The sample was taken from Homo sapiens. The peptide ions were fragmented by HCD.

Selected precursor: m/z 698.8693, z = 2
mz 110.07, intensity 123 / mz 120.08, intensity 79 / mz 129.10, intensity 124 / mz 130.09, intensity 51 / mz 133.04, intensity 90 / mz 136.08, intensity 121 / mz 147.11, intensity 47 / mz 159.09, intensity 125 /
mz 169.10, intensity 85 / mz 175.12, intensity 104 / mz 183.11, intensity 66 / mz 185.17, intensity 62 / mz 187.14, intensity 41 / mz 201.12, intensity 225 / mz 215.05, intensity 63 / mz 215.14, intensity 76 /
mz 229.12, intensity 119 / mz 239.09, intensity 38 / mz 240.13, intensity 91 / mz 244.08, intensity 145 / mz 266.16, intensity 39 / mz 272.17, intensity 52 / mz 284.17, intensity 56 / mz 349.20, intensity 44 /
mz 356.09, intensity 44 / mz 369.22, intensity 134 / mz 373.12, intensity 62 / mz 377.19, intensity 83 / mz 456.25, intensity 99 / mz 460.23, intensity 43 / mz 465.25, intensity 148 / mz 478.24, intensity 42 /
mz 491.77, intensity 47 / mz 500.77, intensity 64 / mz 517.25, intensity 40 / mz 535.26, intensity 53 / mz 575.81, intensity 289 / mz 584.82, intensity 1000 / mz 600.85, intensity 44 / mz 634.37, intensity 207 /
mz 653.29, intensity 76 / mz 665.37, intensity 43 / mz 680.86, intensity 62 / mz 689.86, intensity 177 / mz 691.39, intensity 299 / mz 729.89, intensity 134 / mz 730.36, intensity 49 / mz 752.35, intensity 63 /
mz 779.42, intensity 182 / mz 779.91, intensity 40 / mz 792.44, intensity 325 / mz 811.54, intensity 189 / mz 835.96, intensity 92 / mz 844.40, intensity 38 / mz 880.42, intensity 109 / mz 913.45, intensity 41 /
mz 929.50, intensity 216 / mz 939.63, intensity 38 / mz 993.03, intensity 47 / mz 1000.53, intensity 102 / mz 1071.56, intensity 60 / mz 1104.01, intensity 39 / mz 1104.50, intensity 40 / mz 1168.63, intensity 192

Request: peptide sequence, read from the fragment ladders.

The precursor, m/z 698.8693 with charge state 2+, has neutral mass 1395.724 Da.

Reading the y ions from the C-terminus, with water plus a proton (19.018) as the start:
y1 175.12: +156.10 = R
y2 272.17: +97.05 = P
y3 369.22: +97.05 = P
y? 634.37: +265.15 = possibly H + K (order not shown)
y? 691.39: +57.02 = G
y? 792.44: +101.05 = T
y? 929.50: +137.06 = H
y? 1000.53: +71.03 = A
y? 1071.56: +71.03 = A
y? 1168.63: +97.07 = P
The last y ion falls 228.10 short of MH+, which corresponds to possibly D + L/I, or E + V, or M + P, or N + N (order not shown)

From these steps alone: [228.10 Da]PAAHTG[265.15 Da]PPR.

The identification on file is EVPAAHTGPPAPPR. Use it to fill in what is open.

The gap of 228.10 is EV, calculated 228.111.
The gap of 265.15 is PPA, calculated 265.143.
Whole peptide: calculated 1395.726 Da, measured 1395.724.

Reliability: 99%
Peak assignments:
584.82,y12^2
792.44,y8
691.39,y7
575.81,y12-H2O^2
201.12,a2
929.50,y9
634.37,y6
1168.63,y12
689.86,p-H2O^2
465.25,y9^2
369.22,y3
110.07,imm H
229.12,b2
175.12,y1
1000.53,y10
456.25,y9-H2O^2
240.13,internal-PAA
169.10,internal-PA
377.19,internal-PAAH
500.77,y10^2
1071.56,y11
535.26,internal-PAAHTG
272.17,y2
491.77,y10-H2O^2
478.24,internal-PAAHT